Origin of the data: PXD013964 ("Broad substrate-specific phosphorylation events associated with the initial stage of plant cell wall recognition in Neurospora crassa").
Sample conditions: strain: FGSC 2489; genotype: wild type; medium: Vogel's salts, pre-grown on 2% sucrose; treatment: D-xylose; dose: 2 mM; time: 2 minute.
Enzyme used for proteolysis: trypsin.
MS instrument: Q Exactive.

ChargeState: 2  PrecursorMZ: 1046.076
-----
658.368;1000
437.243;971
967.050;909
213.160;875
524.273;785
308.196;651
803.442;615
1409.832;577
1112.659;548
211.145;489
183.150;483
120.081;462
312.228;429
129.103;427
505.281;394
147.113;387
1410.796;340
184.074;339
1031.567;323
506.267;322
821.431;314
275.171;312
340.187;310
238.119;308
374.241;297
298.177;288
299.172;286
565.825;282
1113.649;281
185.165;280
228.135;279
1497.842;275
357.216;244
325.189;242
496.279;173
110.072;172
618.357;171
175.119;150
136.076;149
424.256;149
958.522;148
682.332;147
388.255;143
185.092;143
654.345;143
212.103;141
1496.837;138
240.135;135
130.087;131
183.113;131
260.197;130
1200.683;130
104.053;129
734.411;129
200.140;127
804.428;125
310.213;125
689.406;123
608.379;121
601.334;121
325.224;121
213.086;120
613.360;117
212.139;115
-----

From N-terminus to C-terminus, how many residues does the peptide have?
Peptide length = 20 residues.

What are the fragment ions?
* 147.113 = y1+
* 260.197 = y2+
* 374.241 = y3+
* 505.281 = y4+
* 618.357 = y5+
* 689.406 = y6+
* 803.442 = y7+
* 1112.659 = y10+
* 1409.832 = y13+
* 1496.837 = y14+
* 967.050 = y18++
* 682.332 = b7+
* 129.103 = y1-H2O+
* 130.087 = y1-NH3+
* 357.216 = y3-NH3+
* 601.334 = y5-NH3+
* 958.522 = y18-NH3++
* 238.119 = b3-H2O+
* 228.135 = a3+
* 654.345 = a7+
* 298.177 = internal-SPL
* 299.172 = internal-NAL
* 308.196 = internal-PPL
* 310.213 = internal-PLV
* 340.187 = internal-PLE
* 424.256 = internal-PLVN
* 437.243 = internal-PPLE
* 524.273 = internal-PPLES
* 608.379 = internal-PLVNAL
* 104.053 = imm. M

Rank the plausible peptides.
{"GTPPLESPLSPLVNALMNLK": "99%"}

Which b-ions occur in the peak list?
b7.

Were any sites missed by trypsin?
No, none.